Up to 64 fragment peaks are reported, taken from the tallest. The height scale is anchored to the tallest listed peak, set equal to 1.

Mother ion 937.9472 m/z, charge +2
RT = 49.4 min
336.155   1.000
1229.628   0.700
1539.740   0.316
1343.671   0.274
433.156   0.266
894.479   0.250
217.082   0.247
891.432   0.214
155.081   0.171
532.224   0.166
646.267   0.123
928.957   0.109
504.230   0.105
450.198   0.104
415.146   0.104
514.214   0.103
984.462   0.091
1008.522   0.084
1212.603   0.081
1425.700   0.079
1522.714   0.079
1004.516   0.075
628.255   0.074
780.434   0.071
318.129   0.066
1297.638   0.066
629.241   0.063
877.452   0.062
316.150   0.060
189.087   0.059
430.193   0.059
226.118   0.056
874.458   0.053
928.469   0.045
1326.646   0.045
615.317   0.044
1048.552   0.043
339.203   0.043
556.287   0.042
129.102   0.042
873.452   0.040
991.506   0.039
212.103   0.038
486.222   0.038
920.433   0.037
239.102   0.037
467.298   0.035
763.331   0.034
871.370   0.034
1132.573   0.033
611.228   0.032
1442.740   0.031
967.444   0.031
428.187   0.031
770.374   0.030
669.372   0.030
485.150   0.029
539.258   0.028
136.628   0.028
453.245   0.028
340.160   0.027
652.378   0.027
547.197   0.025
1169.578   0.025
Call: SETDVNPQIKGQQNPGY (prob. 0.99)
Modifications: none
Molecular formula: C79H123N23O30
Theoretical neutral mass: 1873.8806 Da
Error: -0.4 ppm
Cleavages seen: 14 of 16
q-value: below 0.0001
Neutral mass: 1873.880 Da
Fragment ions:
- internal PG, 155.081
- a2, 189.087
- internal NP, 212.103
- b2, 217.082
- internal PQ, 226.118
- y2, 239.102
- internal TDV, 316.150
- b3, 318.129
- y3, 336.155
- internal PQI, 339.203
- internal NPQ, 340.160
- b4-H2O, 415.146
- internal GQQN, 428.187
- internal TDVN, 430.193
- b4, 433.156
- y4, 450.198
- internal NPQI, 453.245
- internal PQIK, 467.298
- a5, 504.230
- b5-H2O, 514.214
- b5, 532.224
- y11(2+), 615.317
- b6-H2O, 628.255
- b6-NH3, 629.241
- b6, 646.267
- internal PQIKGQ, 652.378
- y7, 763.331
- b14(2+), 770.374
- y8, 891.432
- b9-NH3, 967.444
- b9, 984.462
- y9, 1004.516
- y10, 1132.573
- b11, 1169.578
- y11-NH3, 1212.603
- y11, 1229.628
- b12, 1297.638
- y12-NH3, 1326.646
- y12, 1343.671
- b13, 1425.700
- y13, 1442.740
- b14-NH3, 1522.714
- b14, 1539.740

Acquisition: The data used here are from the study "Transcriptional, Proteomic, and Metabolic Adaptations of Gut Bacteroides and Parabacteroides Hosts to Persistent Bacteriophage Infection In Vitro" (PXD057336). The digestion used trypsin. Fragment spectra were generated by HCD and measured on Orbitrap Exploris 480.